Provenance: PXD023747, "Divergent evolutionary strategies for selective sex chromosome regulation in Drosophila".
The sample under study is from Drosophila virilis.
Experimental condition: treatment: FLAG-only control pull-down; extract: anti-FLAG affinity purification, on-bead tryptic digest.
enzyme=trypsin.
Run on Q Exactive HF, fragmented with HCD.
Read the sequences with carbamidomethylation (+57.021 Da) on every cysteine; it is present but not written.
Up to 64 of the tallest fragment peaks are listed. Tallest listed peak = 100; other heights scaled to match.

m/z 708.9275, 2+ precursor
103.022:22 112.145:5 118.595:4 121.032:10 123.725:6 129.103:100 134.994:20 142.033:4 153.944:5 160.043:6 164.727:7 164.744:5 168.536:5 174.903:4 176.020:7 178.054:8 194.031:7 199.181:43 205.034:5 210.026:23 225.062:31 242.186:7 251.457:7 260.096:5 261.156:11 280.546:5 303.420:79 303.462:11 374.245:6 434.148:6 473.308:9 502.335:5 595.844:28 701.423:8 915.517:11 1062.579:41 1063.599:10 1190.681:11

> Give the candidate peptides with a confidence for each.
1) IIKFDVLDVLNK: 99%

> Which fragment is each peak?
129.103 is y1-18, 199.181 is a2, 261.156 is y2, 374.245 is y3, 473.308 is y4, 502.335 is b4, 595.844 is y10^2+, 701.423 is y6, 915.517 is y8, 1062.579 is y9, 1190.681 is y10

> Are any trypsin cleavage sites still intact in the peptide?
1, namely after K3.